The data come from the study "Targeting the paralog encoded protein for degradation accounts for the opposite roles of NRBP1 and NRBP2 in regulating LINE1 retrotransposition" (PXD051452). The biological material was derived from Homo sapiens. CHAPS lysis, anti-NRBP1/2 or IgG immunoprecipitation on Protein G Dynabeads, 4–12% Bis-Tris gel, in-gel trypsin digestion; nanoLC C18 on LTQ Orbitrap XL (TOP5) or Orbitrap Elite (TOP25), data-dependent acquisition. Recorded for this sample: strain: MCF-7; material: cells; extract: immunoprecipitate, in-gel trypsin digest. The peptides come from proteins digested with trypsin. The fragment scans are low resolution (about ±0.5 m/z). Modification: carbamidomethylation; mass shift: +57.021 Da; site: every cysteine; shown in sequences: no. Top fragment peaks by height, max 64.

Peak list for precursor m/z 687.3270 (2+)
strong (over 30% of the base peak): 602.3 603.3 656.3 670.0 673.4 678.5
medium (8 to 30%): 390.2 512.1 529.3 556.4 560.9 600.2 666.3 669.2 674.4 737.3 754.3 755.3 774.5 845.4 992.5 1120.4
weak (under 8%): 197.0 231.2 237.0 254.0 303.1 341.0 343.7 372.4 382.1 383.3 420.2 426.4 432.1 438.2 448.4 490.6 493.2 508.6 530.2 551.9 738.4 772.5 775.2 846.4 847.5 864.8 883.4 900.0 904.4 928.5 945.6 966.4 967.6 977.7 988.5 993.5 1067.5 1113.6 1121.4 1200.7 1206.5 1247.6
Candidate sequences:
1) [Delta:H(2)C(2)]-INQM[Oxidation]ATAPDSQR [medium, 80%]
Neutral mass: 1372.639 Da
Ion assignments: [(254.0, "b2"), (303.1, "y2"), (382.1, "b3"), (390.2, "y3"), (512.1, "b4-17"), (529.3, "b4"), (560.9, "y10^2"), (600.2, "b5"), (602.3, "y5"), (603.3, "y5 M+1"), (673.4, "y6"), (678.5, "p-18^2"), (754.3, "b7-18"), (772.5, "b7"), (774.5, "y7"), (845.4, "y8"), (846.4, "y8 M+1"), (966.4, "b9-18"), (992.5, "y9"), (1120.4, "y10"), (1121.4, "y10 M+1")]